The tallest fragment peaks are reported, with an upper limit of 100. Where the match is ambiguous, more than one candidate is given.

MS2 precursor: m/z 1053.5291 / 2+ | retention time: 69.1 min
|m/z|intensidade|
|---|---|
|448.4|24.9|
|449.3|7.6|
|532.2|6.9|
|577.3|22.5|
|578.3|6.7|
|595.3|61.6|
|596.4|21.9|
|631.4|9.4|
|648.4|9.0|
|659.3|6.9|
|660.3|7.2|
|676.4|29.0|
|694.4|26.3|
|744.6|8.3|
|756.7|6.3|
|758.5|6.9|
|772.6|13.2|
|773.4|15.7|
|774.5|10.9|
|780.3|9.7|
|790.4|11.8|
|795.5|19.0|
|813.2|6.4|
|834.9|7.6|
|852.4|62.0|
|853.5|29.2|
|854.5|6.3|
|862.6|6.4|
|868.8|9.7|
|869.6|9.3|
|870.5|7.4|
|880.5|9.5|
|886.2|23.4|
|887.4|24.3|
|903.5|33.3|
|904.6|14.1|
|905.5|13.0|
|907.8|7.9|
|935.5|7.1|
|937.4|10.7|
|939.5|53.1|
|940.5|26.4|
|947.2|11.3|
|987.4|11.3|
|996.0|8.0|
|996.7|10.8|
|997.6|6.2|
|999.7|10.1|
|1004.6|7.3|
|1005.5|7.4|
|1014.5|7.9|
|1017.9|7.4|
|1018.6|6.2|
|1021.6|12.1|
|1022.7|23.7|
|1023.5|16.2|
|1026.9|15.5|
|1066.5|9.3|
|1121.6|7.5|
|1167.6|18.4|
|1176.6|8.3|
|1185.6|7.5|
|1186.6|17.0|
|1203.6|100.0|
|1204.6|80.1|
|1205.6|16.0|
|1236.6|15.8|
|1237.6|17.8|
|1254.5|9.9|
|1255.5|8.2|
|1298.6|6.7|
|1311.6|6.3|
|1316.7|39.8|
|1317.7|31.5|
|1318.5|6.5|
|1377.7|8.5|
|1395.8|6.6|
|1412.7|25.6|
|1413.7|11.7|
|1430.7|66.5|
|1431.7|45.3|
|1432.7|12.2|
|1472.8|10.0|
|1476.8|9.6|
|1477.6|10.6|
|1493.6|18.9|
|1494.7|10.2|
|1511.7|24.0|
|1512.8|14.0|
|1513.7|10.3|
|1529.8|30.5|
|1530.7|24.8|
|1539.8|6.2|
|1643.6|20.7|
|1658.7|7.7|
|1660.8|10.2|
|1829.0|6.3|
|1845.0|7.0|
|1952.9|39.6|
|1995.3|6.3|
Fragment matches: 448.4: y4; 449.3: y4 isotope; 577.3: b5; 595.3: y5; 596.4: y5 isotope; 648.4: a6; 659.3: b6-17; 676.4: b6; 694.4: y6; 773.4: b7-17; 790.4: b7; 795.5: y7; 852.4: y8; 853.5: y8 isotope; 903.5: b8; 904.6: b8 isotope; 939.5: y9; 940.5: y9 isotope; 996.7: y18^2; 1066.5: b9; 1167.6: b10; 1185.6: y11-18; 1186.6: y11-17; 1203.6: y11; 1204.6: y11 isotope; 1236.6: b11-18; 1237.6: b11-17; 1254.5: b11; 1255.5: b11 isotope; 1298.6: y12-18; 1311.6: b12; 1316.7: y12; 1317.7: y12 isotope; 1412.7: b13 or y13-18; 1430.7: y13; 1431.7: y13 isotope; 1511.7: b14; 1529.8: y14; 1530.7: y14 isotope; 1658.7: b15; 1829.0: y17; 1845.0: b17
Rank 1: NYDALVNLYTSGTVFSVSR
Estimated confidence: very strong
Mods: none
Theoretical neutral mass: 2105.0429 Da
Share of listed intensity explained: 63%
Species: Trypanosoma cruzi
Order not fixed by the main ion series: D3-L5, S16-V17, S18-R19

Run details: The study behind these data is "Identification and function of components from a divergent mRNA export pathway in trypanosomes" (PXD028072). Origin (species): Trypanosoma cruzi Dm28c. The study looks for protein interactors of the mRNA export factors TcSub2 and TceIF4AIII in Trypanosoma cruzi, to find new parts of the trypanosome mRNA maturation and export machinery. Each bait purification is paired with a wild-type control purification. Affinity-purified proteins were run into 4–12% NuPAGE gel, silver-stained, excised and digested in-gel with trypsin; peptides were analysed by nano LC-MS/MS on C18 with an Orbitrap (data-dependent CID). Experimental condition: strain: Dm28c; treatment: pull-down bait TcSub2. The protein sample was treated with trypsin for digestion. Data acquired on LTQ Orbitrap XL ETD. Fragments were measured at unit resolution, so match them within 0.5 m/z.